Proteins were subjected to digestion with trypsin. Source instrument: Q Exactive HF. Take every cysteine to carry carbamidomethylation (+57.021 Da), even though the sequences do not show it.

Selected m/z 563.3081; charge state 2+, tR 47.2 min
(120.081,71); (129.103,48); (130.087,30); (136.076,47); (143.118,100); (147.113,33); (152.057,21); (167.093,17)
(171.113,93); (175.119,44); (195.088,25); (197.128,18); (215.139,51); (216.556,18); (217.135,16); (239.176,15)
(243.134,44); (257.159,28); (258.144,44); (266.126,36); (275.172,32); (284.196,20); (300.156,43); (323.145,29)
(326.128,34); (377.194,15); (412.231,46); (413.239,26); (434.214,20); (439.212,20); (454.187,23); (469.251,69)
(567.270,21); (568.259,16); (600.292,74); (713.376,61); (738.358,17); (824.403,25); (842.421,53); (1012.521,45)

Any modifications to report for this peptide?
The answer is no.

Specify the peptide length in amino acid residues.
Residue count: 10.

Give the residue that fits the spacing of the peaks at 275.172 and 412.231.
The interval measures 137.059 and matches histidine (H), residue mass 137.059.

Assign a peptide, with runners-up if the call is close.
- IGLELMGHQK, 0.99

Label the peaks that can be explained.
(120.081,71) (?); (129.103,48) (y1-H2O); (130.087,30) (y1-NH3); (136.076,47) (?); (143.118,100) (a2); (147.113,33) (y1); (152.057,21) (?); (167.093,17) (internal-GH-CO)
(171.113,93) (b2); (175.119,44) (?); (195.088,25) (internal-GH); (197.128,18) (?); (215.139,51) (internal-LE-CO); (216.556,18) (?); (217.135,16) (?); (239.176,15) (?)
(243.134,44) (internal-LE); (257.159,28) (y2-H2O); (258.144,44) (y2-NH3); (266.126,36) (internal-HQ); (275.172,32) (y2); (284.196,20) (b3); (300.156,43) (internal-GLE); (323.145,29) (internal-GHQ)
(326.128,34) (internal-MGH); (377.194,15) (?); (412.231,46) (y3); (413.239,26) (b4); (434.214,20) (?); (439.212,20) (internal-LMGH); (454.187,23) (internal-MGHQ); (469.251,69) (y4)
(567.270,21) (?); (568.259,16) (?); (600.292,74) (y5); (713.376,61) (y6); (738.358,17) (?); (824.403,25) (y7-H2O); (842.421,53) (y7); (1012.521,45) (y9)

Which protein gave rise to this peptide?
Aspartate ammonia-lyase (aspA, B4EXE5, Proteus mirabilis), residues 117 to 126.

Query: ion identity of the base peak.
The peak at m/z 143.118 is a2: the first 2 residues (IG), charge 1+, minus CO.